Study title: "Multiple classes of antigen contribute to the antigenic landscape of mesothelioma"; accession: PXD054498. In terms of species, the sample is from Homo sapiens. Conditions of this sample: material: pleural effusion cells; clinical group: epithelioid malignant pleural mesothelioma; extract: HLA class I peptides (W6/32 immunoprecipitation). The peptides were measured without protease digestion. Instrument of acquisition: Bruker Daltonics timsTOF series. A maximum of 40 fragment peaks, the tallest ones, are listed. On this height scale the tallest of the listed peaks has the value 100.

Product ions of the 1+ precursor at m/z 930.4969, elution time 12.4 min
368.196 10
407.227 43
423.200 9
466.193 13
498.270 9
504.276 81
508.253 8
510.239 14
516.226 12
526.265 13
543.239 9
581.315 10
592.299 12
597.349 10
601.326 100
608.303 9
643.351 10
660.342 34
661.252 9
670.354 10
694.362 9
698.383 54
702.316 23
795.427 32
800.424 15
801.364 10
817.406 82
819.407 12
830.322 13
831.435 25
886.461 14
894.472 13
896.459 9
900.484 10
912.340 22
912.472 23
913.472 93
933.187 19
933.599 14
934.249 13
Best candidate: NRPGTVSSL [90%]
Chemical formula: C38H67N13O14; Mass error: -3.7 ppm; Bonds covered: 3 of 8; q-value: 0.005; Residues whose order the peaks leave open: N1-R2, G4-T5, V6-L9
Fragment matches: 368.20 -> b_3+; 407.23 -> b_4-H2O+; 508.25 -> b_5-H2O+; 526.27 -> b_5+; 608.30 -> b_6-NH3+; 660.34 -> y_7+; 694.36 -> b_7-H2O+; 912.47 -> p-H2O+; 913.47 -> p-NH3+